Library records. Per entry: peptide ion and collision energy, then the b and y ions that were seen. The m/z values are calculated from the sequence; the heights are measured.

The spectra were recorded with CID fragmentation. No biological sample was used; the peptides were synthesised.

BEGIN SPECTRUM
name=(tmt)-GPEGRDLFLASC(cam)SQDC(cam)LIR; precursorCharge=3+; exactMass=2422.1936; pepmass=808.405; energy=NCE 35
        mass/charge  relative abundance                 Ion
-----------------------------------------------------------
            287.192                   3                  b1
            288.203                   1                  y2
            363.708                   2                b5^2
            401.287                   1                  y3
            421.222                  15                b6^2
            477.764                   3                b7^2
            513.287                  16                  b3
            551.298                  11                b8^2
            561.318                  49                  y4
            569.753                   1                y9^2
            570.308                   2                  b4
            607.840                  20                b9^2
            643.359                  22               b10^2
            661.813                   4               y11^2
            676.345                   7                  y5
            686.875                  12               b11^2
            726.410                   2                  b5
            735.347                   1               y12^2
            766.890                   7               b12^2
            791.889                   3               y13^2
            841.437                   4                  b6
            874.435                   9               b14^2
            891.435                  11                  y7
            931.949                 100               b15^2
            954.521                   2                  b7
            955.964                  38               y16^2
           1011.964                  19               b16^2
           1020.485                   1               y17^2
           1051.466                   9                  y8
           1068.506                  21               b17^2
           1101.589                   3                  b8
           1125.048                  13               b18^2
           1138.498                  15                  y9
           1209.535                  13                 y10
           1214.673                   2                  b9
           1285.710                   3                 b10
           1322.619                   4                 y11
           1469.688                   2                 y12
           1582.772                   5                 y13
           1697.799                   1                 y14
END SPECTRUM

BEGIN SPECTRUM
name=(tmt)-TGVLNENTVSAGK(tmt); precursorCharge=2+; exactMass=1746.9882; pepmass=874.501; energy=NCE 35
        mass/charge  relative abundance                 Ion
-----------------------------------------------------------
            331.218                  10                  b1
            376.276                  11                  y1
            388.239                  20                  b2
            433.297                  32                  y2
            487.308                  47                  b3
            504.334                  22                  y3
            591.366                  69                  y4
            600.392                  30                  b4
            690.435                  24                  y5
            714.435                  26                  b5
            791.482                  22                  y6
            843.477                 100                  b6
            905.525                  36                  y7
            957.520                  18                  b7
           1034.568                  21                  y8
           1058.568                  22                  b8
           1148.611                  43                  y9
           1157.636                  33                  b9
           1244.668                  19                 b10
           1261.695                  39                 y10
           1315.706                  11                 b11
           1360.763                   5                 y11
           1372.727                   9                 b12
           1417.785                  18                 y12
END SPECTRUM

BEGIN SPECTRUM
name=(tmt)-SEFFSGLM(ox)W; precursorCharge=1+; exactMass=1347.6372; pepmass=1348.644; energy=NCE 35
        mass/charge  relative abundance                 Ion
-----------------------------------------------------------
            446.245                   8                  b2
            593.313                  16                  b3
            740.382                  31                  b4
            756.339                   2                  y6
            827.414                  27                  b5
            884.435                  31                  b6
            903.407                   2                  y7
            997.519                 100                  b7
           1032.450                   1                  y8
           1144.555                  63                  b8
END SPECTRUM

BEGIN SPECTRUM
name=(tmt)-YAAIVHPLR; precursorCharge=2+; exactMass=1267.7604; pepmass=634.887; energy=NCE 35
        mass/charge  relative abundance                 Ion
-----------------------------------------------------------
            288.203                   3                  y2
            311.195                   2                y5^2
            367.737                  23                y6^2
            385.256                  25                  y3
            393.234                  32                  b1
            403.256                   1                y7^2
            442.763                  34                b6^2
            464.271                  29                  b2
            491.290                  19                b7^2
            522.315                  26                  y4
            535.308                  47                  b3
            547.832                  25                b8^2
            621.383                  42                  y5
            648.392                  41                  b4
            734.467                  22                  y6
            747.460                 100                  b5
            805.504                  32                  y7
            876.541                  60                  y8
            884.519                  54                  b6
            981.572                   5                  b7
           1094.656                  34                  b8
END SPECTRUM

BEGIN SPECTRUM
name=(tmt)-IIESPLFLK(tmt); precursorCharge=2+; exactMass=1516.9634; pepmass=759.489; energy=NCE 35
        mass/charge  relative abundance                 Ion
-----------------------------------------------------------
            343.254                  48                  b1
            375.260                   3                y4^2
            376.276                  40                  y1
            423.786                   1                y5^2
            456.338                  35                  b2
            489.360                  27                  y2
            585.381                  78                  b3
            588.365                   1                y8^2
            636.428                  26                  y3
            672.413                  62                  b4
            749.512                  19                  y4
            769.466                   2                  b5
            846.565                 100                  y5
            882.550                  16                  b6
            933.597                  82                  y6
           1029.618                  29                  b7
           1062.640                  61                  y7
           1142.702                  30                  b8
           1175.724                  93                  y8
END SPECTRUM

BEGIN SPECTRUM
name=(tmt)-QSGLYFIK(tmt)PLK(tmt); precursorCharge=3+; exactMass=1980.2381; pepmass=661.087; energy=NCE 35
        mass/charge  relative abundance                 Ion
-----------------------------------------------------------
            358.229                  11                  b1
            376.276                  19                  y1
            445.261                   6                  b2
            489.360                   4                  y2
            586.413                 100                  y3
            602.415                  14                y6^2
            698.424                  99                b8^2
            746.950                   2                b9^2
            769.000                   8                y9^2
            778.430                  16                  b5
            812.516                  25               y10^2
            925.498                  15                  b6
            943.670                  13                  y4
           1038.582                  15                  b7
           1056.755                   5                  y5
           1203.823                   2                  y6
           1366.886                   1                  y7
           1395.840                   2                  b8
END SPECTRUM

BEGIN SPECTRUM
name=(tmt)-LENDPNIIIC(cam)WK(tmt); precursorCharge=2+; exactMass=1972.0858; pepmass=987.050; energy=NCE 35
        mass/charge  relative abundance                 Ion
-----------------------------------------------------------
            343.254                   4                  b1
            376.276                   5                  y1
            472.297                   7                  b2
            562.355                   8                  y2
            586.340                   6                  b3
            701.367                 100                  b4
            722.386                  23                  y3
            835.470                  17                  y4
            912.462                   5                  b6
            948.554                  11                  y5
           1025.547                   9                  b7
           1061.638                   3                  y6
           1138.631                  11                  b8
           1175.681                   1                  y7
           1251.715                  11                  b9
           1272.734                  91                  y8
           1387.760                   4                  y9
           1411.745                   4                 b10
           1501.803                   5                 y10
           1597.825                   2                 b11
           1630.846                   4                 y11
END SPECTRUM

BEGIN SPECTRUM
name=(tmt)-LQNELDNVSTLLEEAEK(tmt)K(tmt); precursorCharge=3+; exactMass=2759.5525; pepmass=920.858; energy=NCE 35
        mass/charge  relative abundance                 Ion
-----------------------------------------------------------
            343.254                  23                  b1
            367.270                  21                y2^2
            376.276                  35                  y1
            431.792                   6                y3^2
            467.310                  28                y4^2
            471.313                  22                  b2
            531.832                  26                y5^2
            585.356                  14                  b3
            596.353                  20                y6^2
            652.895                  18                y7^2
            709.437                  14                y8^2
            714.398                  51                  b4
            733.534                  35                  y2
            759.961                  10                y9^2
            803.477                  28               y10^2
            827.482                  33                  b5
            853.011                   6               y11^2
            862.576                  32                  y3
            910.032                  51               y12^2
            933.613                  33                  y4
            942.509                 100                  b6
            967.546                  21               y13^2
           1024.088                  16               y14^2
           1056.552                  38                  b7
           1062.656                  31                  y5
           1088.609                  10               y15^2
           1145.631                  24               y16^2
           1155.621                  29                  b8
           1191.698                  47                  y6
           1193.149                  53               b17^2
           1209.660                  28               y17^2
           1242.653                   9                  b9
           1304.783                  43                  y7
           1343.700                   6                 b10
           1417.867                   8                  y8
           1456.785                   8                 b11
           1518.914                   6                  y9
           1569.869                   7                 b12
           1605.946                  15                 y10
           1698.911                   8                 b13
           1705.015                   3                 y11
           1819.058                   2                 y12
           1827.954                   7                 b14
           1898.991                   2                 b15
           1934.085                   1                 y13
END SPECTRUM